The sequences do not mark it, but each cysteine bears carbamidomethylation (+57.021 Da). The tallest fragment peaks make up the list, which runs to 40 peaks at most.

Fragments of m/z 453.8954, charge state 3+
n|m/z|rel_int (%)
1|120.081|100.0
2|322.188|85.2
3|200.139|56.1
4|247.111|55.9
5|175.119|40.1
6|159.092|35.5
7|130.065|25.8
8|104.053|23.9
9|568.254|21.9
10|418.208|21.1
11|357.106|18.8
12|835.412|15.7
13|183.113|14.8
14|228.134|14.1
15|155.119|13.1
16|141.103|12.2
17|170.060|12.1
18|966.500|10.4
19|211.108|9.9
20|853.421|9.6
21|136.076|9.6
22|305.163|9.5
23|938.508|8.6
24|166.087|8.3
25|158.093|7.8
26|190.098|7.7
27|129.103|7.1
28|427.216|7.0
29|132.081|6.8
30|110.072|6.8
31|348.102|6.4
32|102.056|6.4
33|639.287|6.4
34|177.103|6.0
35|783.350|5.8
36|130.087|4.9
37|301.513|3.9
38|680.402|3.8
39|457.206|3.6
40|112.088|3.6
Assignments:
m/z 102.06: immonium E
m/z 104.05: immonium M
m/z 110.07: immonium H
m/z 112.09: immonium R-NH3
m/z 120.08: immonium F
m/z 247.11: y2
m/z 418.21: b7-H2O^2+
m/z 427.22: b7^2+
m/z 639.29: b5
m/z 835.41: b7-H2O
m/z 853.42: b7
m/z 938.51: a8
m/z 966.50: b8
Interpretation: RHEDTLTLFPM
Conf.: medium
Runners-up: none close
Precursor neutral mass: 1358.664 Da

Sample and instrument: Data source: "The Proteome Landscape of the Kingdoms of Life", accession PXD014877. Sample conditions: organism: Gallus gallus; fraction: high-pH fraction 7. Protease: trypsin. MS2 spectra: HCD, acquired on Q Exactive.